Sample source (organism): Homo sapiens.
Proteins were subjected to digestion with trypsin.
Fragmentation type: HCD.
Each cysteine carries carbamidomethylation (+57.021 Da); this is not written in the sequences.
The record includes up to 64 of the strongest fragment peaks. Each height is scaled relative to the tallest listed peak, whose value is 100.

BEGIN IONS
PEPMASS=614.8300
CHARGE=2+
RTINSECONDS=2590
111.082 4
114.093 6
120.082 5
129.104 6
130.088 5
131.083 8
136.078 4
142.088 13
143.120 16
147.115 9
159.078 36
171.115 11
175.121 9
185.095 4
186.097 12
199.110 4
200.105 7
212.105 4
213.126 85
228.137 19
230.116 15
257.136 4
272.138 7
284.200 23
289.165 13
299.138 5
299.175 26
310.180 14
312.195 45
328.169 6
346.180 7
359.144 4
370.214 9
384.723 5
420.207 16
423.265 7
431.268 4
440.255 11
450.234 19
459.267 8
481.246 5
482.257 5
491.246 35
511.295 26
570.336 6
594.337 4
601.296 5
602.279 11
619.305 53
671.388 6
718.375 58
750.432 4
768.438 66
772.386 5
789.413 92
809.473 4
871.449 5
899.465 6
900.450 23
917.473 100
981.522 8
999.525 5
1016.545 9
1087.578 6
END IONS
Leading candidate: [Acetyl]-VAVQAVQAMNR, probability 99%
Precursor mass error: +4.9 ppm | Protein: Guanylate kinase (GUK1, Q16774) | Protein positions: 86-96 | Species: Homo sapiens | Observed mass: 1227.645 Da | Stretches of unproven order: none
Peaks accounted for:
mz,ion
114.093,a1+
142.088,b1+
143.120,int AV-CO
171.115,int AV
175.121,y1+
200.105,int QA
213.126,b2+
228.137,int VQ
272.138,y2-NH3+
284.200,a3+
289.165,y2+
299.175,int AVQ
312.195,b3+
370.214,int AVQA
420.207,y3+
440.255,b4+
491.246,y4+
511.295,b5+
602.279,y5-NH3+
619.305,y5+
718.375,y6+
772.386,y7-NH3+
789.413,y7+
900.450,y8-NH3+
917.473,y8+
999.525,y9-NH3+
1016.545,y9+
1087.578,y10+